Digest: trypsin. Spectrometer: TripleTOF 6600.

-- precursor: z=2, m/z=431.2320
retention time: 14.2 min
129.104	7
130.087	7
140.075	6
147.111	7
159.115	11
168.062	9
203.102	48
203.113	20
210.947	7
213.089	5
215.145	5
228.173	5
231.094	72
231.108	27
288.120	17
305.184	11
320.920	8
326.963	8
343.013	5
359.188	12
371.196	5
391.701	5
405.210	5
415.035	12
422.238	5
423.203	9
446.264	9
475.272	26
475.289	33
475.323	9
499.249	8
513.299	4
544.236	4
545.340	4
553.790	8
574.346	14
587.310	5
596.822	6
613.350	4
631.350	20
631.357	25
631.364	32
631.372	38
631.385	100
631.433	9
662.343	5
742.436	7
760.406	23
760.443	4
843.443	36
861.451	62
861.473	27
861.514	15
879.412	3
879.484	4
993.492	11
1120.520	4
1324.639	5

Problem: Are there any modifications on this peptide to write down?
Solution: No, nothing to report.

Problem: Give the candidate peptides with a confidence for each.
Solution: TEGVGLSAK
Assignment confidence: highly likely

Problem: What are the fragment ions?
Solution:
- 130.087: y1-NH3
- 147.111: y1
- 203.102: a2
- 213.089: b2-H2O
- 231.094: b2
- 288.120: b3
- 305.184: y3
- 422.238: precursor-H2O++
- 475.289: y5
- 574.346: y6
- 613.350: y7-H2O
- 631.372: y7
- 760.406: y8

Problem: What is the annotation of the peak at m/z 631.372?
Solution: Ion: y7. m/z: 631.372. Corresponds to the last 7 residues (GVGLSAK), charge 1+.

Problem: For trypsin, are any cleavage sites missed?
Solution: Count: 0.

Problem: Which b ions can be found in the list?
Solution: b2 and b3.

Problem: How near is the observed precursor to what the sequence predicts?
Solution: Expected m/z 431.2374; deviation -12.6 ppm.